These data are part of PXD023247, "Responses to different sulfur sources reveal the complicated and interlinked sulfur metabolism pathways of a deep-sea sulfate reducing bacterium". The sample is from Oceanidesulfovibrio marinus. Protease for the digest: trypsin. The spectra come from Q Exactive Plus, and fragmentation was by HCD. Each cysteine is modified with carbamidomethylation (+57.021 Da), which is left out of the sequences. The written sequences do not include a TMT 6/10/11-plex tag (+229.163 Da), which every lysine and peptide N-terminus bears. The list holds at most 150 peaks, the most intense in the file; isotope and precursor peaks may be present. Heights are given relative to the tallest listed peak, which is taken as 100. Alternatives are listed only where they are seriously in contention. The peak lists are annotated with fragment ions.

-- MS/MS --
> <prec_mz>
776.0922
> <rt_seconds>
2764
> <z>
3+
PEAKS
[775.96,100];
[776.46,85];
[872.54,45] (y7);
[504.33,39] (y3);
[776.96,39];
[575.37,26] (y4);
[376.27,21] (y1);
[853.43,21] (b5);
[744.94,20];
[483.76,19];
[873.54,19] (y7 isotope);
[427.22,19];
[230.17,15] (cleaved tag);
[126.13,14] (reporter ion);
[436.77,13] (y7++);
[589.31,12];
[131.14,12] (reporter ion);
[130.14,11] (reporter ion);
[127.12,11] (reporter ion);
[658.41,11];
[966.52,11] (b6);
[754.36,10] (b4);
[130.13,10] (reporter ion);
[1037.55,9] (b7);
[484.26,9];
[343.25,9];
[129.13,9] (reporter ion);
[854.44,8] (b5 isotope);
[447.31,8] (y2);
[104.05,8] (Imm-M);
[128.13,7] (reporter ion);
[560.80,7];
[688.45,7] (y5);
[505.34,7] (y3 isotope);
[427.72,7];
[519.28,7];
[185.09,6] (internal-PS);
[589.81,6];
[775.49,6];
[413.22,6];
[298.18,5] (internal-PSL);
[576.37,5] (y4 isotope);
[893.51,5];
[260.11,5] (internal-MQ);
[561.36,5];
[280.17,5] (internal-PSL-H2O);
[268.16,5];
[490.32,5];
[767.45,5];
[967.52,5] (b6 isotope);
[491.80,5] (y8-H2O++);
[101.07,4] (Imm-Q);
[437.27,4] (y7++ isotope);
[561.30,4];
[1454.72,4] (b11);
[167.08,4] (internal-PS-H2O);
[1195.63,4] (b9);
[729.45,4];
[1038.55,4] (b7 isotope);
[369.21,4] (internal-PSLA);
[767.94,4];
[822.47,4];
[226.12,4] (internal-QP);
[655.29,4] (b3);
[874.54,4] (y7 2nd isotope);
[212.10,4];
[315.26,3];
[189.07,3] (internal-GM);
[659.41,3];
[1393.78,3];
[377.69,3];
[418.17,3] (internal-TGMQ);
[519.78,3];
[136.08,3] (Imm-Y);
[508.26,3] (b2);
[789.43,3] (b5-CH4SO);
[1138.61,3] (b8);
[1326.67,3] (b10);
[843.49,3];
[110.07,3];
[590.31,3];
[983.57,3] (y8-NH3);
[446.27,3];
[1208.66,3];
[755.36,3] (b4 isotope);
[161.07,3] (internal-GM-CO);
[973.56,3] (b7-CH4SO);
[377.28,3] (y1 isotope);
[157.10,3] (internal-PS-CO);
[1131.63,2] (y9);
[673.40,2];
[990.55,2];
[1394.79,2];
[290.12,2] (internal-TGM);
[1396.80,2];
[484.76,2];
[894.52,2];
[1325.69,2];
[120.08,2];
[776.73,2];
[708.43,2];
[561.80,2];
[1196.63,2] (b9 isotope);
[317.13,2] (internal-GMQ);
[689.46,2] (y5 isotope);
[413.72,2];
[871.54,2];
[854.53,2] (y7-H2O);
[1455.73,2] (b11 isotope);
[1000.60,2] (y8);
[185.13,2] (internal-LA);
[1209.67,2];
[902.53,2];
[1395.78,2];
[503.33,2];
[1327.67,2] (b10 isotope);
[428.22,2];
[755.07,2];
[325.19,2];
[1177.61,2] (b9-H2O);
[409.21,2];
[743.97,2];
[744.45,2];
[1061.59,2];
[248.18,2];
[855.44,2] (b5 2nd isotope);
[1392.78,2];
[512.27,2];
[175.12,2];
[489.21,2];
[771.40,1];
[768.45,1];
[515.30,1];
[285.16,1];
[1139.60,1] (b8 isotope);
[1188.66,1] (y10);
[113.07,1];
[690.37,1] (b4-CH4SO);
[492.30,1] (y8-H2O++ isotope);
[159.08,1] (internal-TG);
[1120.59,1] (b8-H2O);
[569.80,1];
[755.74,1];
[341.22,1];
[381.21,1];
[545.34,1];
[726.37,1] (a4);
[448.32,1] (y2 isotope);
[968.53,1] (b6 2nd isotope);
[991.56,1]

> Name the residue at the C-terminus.
The residue is lysine (K).

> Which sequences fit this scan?
YDM(ox)VVLATGMQPSLAGAK
Estimated confidence: 99%
Runners-up: none
Likely interfering peptide: LFAFNAPGQK (2+), giving 490.32 [b2] | 561.36 [b3] | 658.41 [y4] | 708.43 [b4] | 729.45 [y5] | 822.47 [b5] | 843.49 [y6] | 893.51 [b6] | 990.55 [b7] | 1061.59 [y8] | 1208.66 [y9]